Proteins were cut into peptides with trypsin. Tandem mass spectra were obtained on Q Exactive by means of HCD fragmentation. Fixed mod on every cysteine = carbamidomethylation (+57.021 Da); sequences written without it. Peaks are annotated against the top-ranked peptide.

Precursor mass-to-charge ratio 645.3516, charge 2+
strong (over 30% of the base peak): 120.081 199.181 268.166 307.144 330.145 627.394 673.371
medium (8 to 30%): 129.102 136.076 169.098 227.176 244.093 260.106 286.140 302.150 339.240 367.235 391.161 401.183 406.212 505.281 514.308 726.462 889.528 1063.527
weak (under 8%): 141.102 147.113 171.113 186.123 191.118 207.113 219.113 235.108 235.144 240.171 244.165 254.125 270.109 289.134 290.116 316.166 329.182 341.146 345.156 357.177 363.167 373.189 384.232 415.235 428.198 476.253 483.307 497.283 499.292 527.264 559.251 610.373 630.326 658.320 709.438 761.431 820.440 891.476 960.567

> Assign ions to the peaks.
- 147.113: y1
- 307.144: y2
- 406.212: y3
- 505.281: y4
- 673.371: y6
- 820.440: y7
- 891.476: y8
- 1063.527: y10
- 227.176: b2
- 129.102: y1-H2O
- 289.134: y2-H2O
- 290.116: y2-NH3
- 199.181: a2
- 141.102: int(PA-CO)
- 169.098: int(PA)
- 171.113: int(IG)
- 191.118: int(AF-CO)
- 219.113: int(AF)
- 244.093: int(GDA)
- 260.106: int(VC)
- 268.166: int(PAV)
- 286.140: int(IGD)
- 316.166: int(AFP)
- 357.177: int(IGDA)
- 367.235: int(PAVV)
- 391.161: int(GDAF)
- 415.235: int(FPAV)
- 527.264: int(PAVVC)
- 120.081: F immonium

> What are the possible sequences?
1) IIGDAFPAVVCK | 0.99

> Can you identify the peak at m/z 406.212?
At m/z 406.212 the ion is y3, which denotes the last 3 residues (VCK), charge 1+.

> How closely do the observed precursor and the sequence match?
Error +2.9 ppm vs. calculated m/z 645.3497.

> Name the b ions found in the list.
b2.

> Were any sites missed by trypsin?
There are none.